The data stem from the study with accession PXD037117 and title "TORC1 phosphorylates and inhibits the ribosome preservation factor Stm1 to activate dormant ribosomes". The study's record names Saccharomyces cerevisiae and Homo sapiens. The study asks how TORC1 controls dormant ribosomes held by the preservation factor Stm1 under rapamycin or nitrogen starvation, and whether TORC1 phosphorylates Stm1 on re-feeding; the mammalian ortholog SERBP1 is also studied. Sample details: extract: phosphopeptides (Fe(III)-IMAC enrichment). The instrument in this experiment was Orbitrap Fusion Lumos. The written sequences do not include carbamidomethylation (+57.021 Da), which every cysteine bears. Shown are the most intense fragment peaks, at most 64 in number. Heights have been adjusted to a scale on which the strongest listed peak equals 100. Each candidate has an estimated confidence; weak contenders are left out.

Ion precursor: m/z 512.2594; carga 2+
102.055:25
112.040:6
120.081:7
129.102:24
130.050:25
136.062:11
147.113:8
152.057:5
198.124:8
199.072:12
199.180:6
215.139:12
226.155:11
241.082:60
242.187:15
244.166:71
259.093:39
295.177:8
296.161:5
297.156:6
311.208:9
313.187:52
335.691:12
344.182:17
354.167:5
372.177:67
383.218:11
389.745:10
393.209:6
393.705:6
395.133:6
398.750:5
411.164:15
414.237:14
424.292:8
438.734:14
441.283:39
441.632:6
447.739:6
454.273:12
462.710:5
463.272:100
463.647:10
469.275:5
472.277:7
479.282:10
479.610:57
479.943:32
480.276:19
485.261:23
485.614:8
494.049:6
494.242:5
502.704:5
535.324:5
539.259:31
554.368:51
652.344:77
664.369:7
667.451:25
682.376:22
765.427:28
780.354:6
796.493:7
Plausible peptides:
- EELKS(ph)IPK	moderate
Observed mass: 1022.504 Da
Assigned peaks:
a1	102.055
y1-H2O	129.102
y1	147.113
y2-H2O	226.155
b2-H2O	241.082
internal LK	242.187
y2	244.166
b2	259.093
a3	344.182
b3-H2O	354.167
b3	372.177
y6++	383.218
y7-H3PO4++	398.750
y7-H2O++	438.734
y7++	447.739
p-H3PO4++	463.272
y5-H3PO4	554.368
y5	652.344
y6-H3PO4	667.451
b6-H3PO4	682.376
y6	765.427
b6	780.354
y7-H3PO4	796.493